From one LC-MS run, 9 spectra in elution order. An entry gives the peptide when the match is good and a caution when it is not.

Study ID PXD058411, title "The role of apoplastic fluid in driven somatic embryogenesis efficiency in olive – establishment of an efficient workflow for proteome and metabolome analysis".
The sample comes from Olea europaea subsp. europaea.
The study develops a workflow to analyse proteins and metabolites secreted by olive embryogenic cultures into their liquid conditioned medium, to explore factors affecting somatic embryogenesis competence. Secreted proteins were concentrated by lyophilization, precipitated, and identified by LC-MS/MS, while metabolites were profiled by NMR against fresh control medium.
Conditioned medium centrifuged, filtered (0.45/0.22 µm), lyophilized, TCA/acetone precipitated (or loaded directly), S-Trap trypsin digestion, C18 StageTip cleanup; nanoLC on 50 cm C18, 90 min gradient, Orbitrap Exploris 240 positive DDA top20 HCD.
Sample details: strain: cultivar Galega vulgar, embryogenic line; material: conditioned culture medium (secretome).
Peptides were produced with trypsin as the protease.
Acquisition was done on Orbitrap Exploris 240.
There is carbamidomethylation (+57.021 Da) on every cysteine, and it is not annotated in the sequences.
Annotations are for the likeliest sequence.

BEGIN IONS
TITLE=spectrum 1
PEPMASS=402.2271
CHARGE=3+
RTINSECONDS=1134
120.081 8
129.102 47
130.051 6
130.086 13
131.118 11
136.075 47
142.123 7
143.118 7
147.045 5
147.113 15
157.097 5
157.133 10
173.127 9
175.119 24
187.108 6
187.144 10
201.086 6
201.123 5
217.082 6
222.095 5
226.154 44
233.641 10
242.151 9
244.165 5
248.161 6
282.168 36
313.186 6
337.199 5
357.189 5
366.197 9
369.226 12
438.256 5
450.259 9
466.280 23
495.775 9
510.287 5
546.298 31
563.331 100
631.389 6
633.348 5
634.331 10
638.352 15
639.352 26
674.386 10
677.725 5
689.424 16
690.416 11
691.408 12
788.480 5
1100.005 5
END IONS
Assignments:
| m/z | ion |
|---|---|
| 175.119 | y1+ |
| 369.226 | y3+ |
| 466.280 | y4+ |
| 233.641 | y4++ |
| 563.331 | y5+ |
| 282.168 | y5++ |
| 788.480 | y7+ |
| 438.256 | y8++ |
| 495.775 | y9++ |
| 546.298 | y10++ |
| 674.386 | y6-NH3+ |
| 187.144 | a2+ |
| 313.186 | internal SPK |
Proposed peptide: ITDSPKPPPPR
Probability: 99%

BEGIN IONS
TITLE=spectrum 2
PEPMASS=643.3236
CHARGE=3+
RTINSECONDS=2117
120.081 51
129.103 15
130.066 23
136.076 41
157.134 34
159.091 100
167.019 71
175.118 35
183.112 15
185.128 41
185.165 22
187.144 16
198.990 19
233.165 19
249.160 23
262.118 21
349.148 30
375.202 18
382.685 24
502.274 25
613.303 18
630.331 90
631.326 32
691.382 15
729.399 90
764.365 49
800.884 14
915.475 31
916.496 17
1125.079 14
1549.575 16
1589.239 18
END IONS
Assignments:
| m/z | ion |
|---|---|
| 175.118 | y1+ |
| 502.274 | y4+ |
| 630.331 | y5+ |
| 729.399 | y6+ |
| 915.475 | y7+ |
| 185.128 | b2+ |
| 613.303 | y5-NH3+ |
| 157.134 | a2+ |
| 159.091 | immonium W |
Proposed peptide: LAANQNNANTWVQNNVR via the M+1 peak
Probability: 70%
Competing matches: LAANQDNANTWVQNNVR, probability 15%
Different peptides fit this precursor.

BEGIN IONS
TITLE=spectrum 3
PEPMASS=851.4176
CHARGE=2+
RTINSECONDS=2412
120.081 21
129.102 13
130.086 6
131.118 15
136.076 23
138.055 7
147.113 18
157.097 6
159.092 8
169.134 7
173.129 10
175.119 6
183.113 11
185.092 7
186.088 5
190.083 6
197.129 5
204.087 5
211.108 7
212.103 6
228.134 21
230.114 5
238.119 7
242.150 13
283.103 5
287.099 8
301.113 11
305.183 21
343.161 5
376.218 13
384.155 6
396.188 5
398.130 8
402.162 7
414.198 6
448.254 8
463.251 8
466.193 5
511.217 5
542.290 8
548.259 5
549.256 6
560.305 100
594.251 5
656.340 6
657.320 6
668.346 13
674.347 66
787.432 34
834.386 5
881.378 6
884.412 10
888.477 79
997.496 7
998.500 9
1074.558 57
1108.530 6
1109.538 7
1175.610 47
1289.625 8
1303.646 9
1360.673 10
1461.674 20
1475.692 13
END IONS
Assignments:
| m/z | ion |
|---|---|
| 147.113 | y1+ |
| 448.254 | y4+ |
| 668.346 | y6+ |
| 884.412 | y8+ |
| 997.496 | y9+ |
| 242.150 | b2+ |
| 414.198 | b4+ |
| 129.102 | y1-H2O+ |
| 130.086 | y1-NH3+ |
| 1108.530 | y10-NH3+ |
| 396.188 | b4-H2O+ |
| 120.081 | immonium F |
| 136.076 | immonium Y |
| 1109.538 | y10-NH3+ iso1 |
Proposed peptide: LQGDYQLTN[Deamidated]GYGPFK
Probability: 85%

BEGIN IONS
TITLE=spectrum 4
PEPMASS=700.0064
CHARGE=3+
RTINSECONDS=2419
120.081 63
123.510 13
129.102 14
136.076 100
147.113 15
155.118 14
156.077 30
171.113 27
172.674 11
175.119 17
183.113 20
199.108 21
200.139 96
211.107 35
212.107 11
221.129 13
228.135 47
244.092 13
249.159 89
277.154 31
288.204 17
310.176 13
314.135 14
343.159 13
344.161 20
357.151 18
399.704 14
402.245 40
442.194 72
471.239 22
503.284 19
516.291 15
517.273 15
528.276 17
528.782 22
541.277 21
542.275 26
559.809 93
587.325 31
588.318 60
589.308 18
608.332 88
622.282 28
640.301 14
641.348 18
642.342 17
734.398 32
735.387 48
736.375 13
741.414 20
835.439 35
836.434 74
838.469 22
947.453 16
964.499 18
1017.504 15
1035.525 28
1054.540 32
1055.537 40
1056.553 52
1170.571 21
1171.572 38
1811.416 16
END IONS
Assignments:
| m/z | ion |
|---|---|
| 175.119 | y1+ |
| 288.204 | y2+ |
| 402.245 | y3+ |
| 517.273 | y4+ |
| 588.318 | y5+ |
| 735.387 | y6+ |
| 836.434 | y7+ |
| 964.499 | y8+ |
| 1035.525 | y9+ |
| 277.154 | b2+ |
| 947.453 | y8-NH3+ |
| 1017.504 | y9-H2O+ |
| 249.159 | a2+ |
| 314.135 | internal DPT |
| 343.159 | internal N[Deamidated]NL |
| 442.194 | internal PTQD |
| 120.081 | immonium F |
| 136.076 | immonium Y |
Proposed peptide: LYPTQDPTM[Oxidation]AQTFAN[Deamidated]NLR
Probability: 80%
Competing matches: LYPTQDPTM[Oxidation]AQTFANN[Deamidated]LR, probability 10%
Localization is not certain.

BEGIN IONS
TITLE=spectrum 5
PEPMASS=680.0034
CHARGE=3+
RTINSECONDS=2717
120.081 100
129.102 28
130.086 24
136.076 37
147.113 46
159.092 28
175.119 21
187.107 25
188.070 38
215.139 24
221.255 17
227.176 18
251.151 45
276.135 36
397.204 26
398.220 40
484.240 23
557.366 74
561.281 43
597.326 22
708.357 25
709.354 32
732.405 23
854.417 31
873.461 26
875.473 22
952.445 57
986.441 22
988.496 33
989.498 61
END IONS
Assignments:
| m/z | ion |
|---|---|
| 147.113 | y1+ |
| 557.366 | y5+ |
| 873.461 | y9+ |
| 988.496 | y10+ |
| 251.151 | b2+ |
| 398.220 | b3+ |
| 561.281 | b4+ |
| 708.357 | b5+ |
| 129.102 | y1-H2O+ |
| 130.086 | y1-NH3+ |
| 276.135 | internal FQ |
| 120.081 | immonium F |
| 136.076 | immonium Y |
Proposed peptide: LHFYFQDVN[Deamidated]GGSDPTVLK
Probability: 90%

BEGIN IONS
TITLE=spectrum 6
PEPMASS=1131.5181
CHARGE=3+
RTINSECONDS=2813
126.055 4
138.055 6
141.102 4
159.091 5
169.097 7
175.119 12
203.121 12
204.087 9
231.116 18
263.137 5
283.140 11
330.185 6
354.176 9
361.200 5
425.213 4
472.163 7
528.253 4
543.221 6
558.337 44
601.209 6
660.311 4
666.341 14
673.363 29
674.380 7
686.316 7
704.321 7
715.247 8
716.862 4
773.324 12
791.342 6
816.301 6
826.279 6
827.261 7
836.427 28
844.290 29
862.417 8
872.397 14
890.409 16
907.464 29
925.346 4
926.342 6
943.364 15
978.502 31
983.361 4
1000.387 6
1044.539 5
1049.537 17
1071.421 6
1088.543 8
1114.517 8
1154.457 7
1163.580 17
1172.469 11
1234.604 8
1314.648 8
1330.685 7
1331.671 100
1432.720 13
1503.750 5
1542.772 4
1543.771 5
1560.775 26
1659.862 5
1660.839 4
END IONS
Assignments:
| m/z | ion |
|---|---|
| 175.119 | y1+ |
| 558.337 | y5+ |
| 673.363 | y6+ |
| 836.427 | y7+ |
| 907.464 | y8+ |
| 978.502 | y9+ |
| 1049.537 | y10+ |
| 1163.580 | y11+ |
| 1331.671 | y13+ |
| 666.341 | y13++ |
| 1432.720 | y14+ |
| 716.862 | y14++ |
| 1503.750 | y15+ |
| 1560.775 | y16+ |
| 231.116 | b2+ |
| 330.185 | b3+ |
| 890.409 | b8+ |
| 1314.648 | y13-NH3+ |
| 1542.772 | y16-H2O+ |
| 528.253 | b5-H2O+ |
| 686.316 | b7-H2O+ |
| 872.397 | b8-H2O+ |
| 203.121 | a2+ |
| 862.417 | a8+ |
| 141.102 | internal PA-CO |
| 169.097 | internal PA |
| 283.140 | internal PAN |
| 354.176 | internal PANA |
| 425.213 | internal PANAA |
| 159.091 | immonium W |
| 1543.771 | y16-H2O+ iso1 |
Proposed peptide: MVVSETGWPSNGDENEVGATPANAAAYN[Deamidated]GNLVR via the M+1 peak
Probability: 90%

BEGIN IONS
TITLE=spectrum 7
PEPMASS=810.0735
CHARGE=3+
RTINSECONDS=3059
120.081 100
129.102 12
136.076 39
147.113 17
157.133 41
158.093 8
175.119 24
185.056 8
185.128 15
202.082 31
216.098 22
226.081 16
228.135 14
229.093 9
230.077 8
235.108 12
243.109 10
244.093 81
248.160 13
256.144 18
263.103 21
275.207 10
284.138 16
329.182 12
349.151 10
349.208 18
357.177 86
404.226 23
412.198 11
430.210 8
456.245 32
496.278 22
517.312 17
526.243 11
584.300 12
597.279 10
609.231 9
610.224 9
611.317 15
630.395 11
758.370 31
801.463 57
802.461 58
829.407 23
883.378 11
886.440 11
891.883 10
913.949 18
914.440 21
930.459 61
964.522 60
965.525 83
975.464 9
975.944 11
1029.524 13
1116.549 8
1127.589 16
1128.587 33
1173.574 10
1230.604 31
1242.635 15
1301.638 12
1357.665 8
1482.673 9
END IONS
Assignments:
| m/z | ion |
|---|---|
| 147.113 | y1+ |
| 248.160 | y2+ |
| 349.208 | y3+ |
| 496.278 | y4+ |
| 758.370 | y6+ |
| 829.407 | y7+ |
| 930.459 | y8+ |
| 1029.524 | y9+ |
| 1116.549 | y10+ |
| 1173.574 | y11+ |
| 1230.604 | y12+ |
| 1301.638 | y13+ |
| 244.093 | b2+ |
| 357.177 | b3+ |
| 456.245 | b4+ |
| 584.300 | b5+ |
| 129.102 | y1-H2O+ |
| 226.081 | b2-H2O+ |
| 216.098 | a2+ |
| 329.182 | a3+ |
| 202.082 | internal GGS |
| 228.135 | internal VQ |
| 235.108 | internal FD-CO |
| 243.109 | internal QN |
| 263.103 | internal FD |
| 120.081 | immonium F |
Proposed peptide: NELVQWIQNAGGSVTAFDFTTK via the M+2 peak
Probability: 95%

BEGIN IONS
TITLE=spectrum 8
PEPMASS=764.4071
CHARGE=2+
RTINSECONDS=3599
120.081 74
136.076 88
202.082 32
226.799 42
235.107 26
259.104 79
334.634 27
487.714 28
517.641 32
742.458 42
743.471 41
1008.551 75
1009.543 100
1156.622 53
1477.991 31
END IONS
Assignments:
| m/z | ion |
|---|---|
| 1008.551 | y8+ |
| 202.082 | b2+ |
| 259.104 | b3+ |
| 235.107 | internal YA |
| 120.081 | immonium F |
| 136.076 | immonium Y |
Proposed peptide: SNGIFPIEYALFR via the M+1 peak
Probability: 80%

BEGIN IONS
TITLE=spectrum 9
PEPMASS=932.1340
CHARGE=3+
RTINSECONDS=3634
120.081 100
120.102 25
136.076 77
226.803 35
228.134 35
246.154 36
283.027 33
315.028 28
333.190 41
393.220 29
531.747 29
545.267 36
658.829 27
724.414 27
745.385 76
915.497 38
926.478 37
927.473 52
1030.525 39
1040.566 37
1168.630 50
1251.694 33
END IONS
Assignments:
| m/z | ion |
|---|---|
| 333.190 | y3+ |
| 545.267 | y5+ |
| 745.385 | y7+ |
| 915.497 | y9+ |
| 1030.525 | y10+ |
| 926.478 | precursor-NH3+++ |
| 120.081 | immonium F |
| 136.076 | immonium Y |
Proposed peptide: TGNPQQITLEYALFTSDGIVTPDGTR
Probability: 60%